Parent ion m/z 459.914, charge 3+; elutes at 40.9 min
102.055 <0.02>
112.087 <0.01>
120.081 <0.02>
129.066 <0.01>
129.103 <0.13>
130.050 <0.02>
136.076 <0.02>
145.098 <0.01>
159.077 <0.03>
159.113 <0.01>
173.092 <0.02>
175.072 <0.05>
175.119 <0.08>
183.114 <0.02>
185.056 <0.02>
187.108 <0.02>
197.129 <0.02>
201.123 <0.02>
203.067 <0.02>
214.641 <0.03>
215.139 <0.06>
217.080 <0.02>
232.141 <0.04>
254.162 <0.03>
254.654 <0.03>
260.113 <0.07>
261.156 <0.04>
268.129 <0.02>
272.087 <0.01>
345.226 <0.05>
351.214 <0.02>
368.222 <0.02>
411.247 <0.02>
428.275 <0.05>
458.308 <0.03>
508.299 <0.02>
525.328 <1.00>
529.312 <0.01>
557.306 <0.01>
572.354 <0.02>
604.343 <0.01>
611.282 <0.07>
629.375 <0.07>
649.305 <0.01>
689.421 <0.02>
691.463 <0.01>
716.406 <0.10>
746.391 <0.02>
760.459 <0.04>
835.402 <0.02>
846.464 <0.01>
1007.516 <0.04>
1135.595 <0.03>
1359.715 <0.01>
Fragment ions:
- y4, 525.328
- y1, 175.119
- a2, 215.139
- y3, 428.275
- y8, 1007.516
- y4-NH3^2, 254.654
- y3^2, 214.641
- y9, 1135.595
- PR internal, 254.162
- immonium Y, 136.076
- y3-NH3, 411.247
- b7-H2O, 835.402
- y4-NH3, 508.299
- a1, 102.055
- PPR internal, 351.214
- immonium F, 120.081
- b5-H2O, 557.306
- immonium R-NH3, 112.087
Interpretation: EIKGFYDPPRR (confident)
Calculated mass: 1376.7201 Da; Intensity explained: 58%; Protein match: Heterogeneous nuclear ribonucleoprotein H3 (HNRNPH3, P31942); Location: 95-105; Precursor neutral mass: 1376.720 Da; Order not shown by the fragments: E1-I2, G4-D7, P9-R10

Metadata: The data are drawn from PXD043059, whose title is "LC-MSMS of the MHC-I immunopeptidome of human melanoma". The sample derives from Homo sapiens. Experimental condition: extract: MHC class I immunoprecipitated peptides. No protease digestion was performed before the peptides were measured. Spectra were acquired on orbitrap.